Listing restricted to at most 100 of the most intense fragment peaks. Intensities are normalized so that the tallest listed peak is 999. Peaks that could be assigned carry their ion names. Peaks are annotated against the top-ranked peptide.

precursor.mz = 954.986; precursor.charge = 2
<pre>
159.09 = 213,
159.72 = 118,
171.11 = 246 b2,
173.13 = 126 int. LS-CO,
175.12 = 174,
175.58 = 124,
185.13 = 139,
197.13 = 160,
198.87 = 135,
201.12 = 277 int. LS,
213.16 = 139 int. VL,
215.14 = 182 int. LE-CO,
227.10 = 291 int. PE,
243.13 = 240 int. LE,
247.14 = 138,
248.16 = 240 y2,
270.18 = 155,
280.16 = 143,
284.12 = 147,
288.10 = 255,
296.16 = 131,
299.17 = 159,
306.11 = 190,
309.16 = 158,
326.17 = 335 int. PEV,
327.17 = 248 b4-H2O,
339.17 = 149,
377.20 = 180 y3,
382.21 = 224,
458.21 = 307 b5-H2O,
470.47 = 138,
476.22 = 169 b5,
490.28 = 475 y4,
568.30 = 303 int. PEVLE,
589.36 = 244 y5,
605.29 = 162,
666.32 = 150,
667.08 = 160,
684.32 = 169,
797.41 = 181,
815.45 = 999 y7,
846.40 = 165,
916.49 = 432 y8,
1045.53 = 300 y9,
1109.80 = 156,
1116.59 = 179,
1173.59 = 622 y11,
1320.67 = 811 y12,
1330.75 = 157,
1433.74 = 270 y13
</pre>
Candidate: GLSSMIFGAETPEVLETK (prob. 0.99)
Calculated mass: 1907.9550 Da | Explained intensity: 62% | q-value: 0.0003 | Measured neutral mass: 1907.957 Da

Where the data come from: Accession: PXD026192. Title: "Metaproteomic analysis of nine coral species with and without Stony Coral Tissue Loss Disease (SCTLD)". The sample: organism: Dichocoenia stokesii; material: coral nubbin (tissue with skeleton). Enzyme: trypsin. Recorded on Orbitrap Fusion Lumos.